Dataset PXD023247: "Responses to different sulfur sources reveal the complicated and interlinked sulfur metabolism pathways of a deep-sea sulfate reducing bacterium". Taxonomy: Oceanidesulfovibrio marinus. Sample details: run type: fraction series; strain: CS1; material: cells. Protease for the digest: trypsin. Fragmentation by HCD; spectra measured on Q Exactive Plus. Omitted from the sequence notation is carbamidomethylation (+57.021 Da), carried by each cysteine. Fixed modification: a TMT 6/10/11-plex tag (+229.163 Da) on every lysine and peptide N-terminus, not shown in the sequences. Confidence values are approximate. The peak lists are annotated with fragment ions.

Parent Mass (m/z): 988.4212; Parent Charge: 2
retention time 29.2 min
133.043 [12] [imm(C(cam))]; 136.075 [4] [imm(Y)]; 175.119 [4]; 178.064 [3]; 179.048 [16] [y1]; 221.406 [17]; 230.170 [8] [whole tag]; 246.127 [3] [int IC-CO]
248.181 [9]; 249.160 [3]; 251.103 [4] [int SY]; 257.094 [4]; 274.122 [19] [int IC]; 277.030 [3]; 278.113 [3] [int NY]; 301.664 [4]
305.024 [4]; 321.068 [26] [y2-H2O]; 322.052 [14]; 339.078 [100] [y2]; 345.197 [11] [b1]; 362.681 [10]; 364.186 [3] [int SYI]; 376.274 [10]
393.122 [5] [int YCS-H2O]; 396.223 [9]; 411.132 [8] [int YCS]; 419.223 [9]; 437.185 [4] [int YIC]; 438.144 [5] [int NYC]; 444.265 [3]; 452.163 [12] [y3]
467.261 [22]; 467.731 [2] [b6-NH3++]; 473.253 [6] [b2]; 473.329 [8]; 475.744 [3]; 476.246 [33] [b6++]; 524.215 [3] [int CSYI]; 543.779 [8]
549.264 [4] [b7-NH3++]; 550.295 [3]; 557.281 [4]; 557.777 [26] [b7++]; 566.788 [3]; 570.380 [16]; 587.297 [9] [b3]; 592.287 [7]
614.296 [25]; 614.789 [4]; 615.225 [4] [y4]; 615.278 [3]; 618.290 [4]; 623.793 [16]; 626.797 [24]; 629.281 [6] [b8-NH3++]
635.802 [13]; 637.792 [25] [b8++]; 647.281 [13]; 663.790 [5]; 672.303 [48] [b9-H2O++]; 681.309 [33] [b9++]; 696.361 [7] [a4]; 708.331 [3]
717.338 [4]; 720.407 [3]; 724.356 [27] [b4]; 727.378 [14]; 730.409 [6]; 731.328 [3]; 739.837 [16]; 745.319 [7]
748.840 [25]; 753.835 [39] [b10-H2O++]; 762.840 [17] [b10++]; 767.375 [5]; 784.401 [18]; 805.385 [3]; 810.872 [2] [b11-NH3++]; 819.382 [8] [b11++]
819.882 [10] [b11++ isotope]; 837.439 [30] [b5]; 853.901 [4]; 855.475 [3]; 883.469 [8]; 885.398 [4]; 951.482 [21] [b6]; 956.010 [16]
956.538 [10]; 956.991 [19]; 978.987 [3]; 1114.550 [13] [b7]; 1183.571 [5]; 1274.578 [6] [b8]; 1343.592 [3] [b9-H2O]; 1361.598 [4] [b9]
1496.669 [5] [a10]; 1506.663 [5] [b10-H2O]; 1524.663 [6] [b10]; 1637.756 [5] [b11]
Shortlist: {"DQNHLNYCSYICC": "very strong, 99%"}
Modified residues: only the fixed ones
Formula: C79[13C]4H123N22[15N]O27S3
Monoisotopic mass: 1974.8225 Da
Explained intensity: 58%
Backbone bonds with an ion: 12 of 12
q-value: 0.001
Precursor neutral mass: 1974.828 Da
Peptide ends: one end was not made by the enzyme